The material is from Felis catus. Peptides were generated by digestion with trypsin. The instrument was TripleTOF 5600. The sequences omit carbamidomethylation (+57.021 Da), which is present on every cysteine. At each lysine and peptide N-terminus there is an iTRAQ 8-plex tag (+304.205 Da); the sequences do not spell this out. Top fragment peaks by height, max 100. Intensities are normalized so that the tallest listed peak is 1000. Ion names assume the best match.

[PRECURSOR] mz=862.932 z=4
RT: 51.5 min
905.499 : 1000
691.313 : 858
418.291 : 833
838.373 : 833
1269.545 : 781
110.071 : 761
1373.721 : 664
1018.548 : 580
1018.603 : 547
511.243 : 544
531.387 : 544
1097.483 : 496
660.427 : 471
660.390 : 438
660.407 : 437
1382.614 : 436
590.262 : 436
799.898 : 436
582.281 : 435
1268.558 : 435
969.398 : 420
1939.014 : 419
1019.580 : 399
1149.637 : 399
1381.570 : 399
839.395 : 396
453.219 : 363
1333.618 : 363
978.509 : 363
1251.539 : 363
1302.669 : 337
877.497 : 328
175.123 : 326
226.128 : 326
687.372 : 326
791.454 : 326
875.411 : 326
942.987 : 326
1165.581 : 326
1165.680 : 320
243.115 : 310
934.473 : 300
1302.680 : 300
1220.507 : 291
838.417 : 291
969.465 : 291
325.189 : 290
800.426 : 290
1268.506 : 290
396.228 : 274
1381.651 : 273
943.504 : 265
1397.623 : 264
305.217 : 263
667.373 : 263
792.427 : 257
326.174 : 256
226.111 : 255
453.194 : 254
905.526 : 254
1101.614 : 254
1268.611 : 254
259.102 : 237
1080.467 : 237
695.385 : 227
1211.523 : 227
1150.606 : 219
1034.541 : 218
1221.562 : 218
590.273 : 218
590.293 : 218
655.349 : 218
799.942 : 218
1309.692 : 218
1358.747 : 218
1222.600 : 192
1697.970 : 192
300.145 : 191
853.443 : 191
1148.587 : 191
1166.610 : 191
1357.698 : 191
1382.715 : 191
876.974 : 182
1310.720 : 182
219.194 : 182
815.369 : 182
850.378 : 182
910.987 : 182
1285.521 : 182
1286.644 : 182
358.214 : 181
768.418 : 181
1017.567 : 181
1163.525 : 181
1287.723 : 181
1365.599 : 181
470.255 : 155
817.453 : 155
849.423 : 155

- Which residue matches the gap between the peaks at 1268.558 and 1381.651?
  The step is 113.093; leucine or isoleucine (L/I) has residue mass 113.084 and matches it.

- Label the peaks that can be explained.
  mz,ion
110.071,imm H
325.189,int(PQV)
418.291,b1
453.194,int(M[+15.9949]HAP)
531.387,b2
590.273,y4
660.427,b3
687.372,b9(2+)
691.313,y5
791.454,b4
838.373,y6
905.499,b5
1018.603,b6
1034.541,b16(2+)
1080.467,y8-NH3
1097.483,y8
1148.587,b7-NH3
1211.523,y9
1251.539,y10-NH3
1268.558,y10
1302.680,b8
1373.721,b9
1381.651,y11

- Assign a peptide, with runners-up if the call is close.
  LLEMNLM[+15.9949]HAPQVADAILGNQMFTHYDR 95%

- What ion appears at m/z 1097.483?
  Ion: y8. m/z: 1097.483. Corresponds to the last 8 residues (QMFTHYDR), charge 1+.

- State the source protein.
  Clathrin heavy chain (CLTC, A0ABI7Z5T9), residues 584 to 610.

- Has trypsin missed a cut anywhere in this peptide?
  There are none.

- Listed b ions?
  b1, b2, b3, b4, b5, b6, b8, b9 and b16.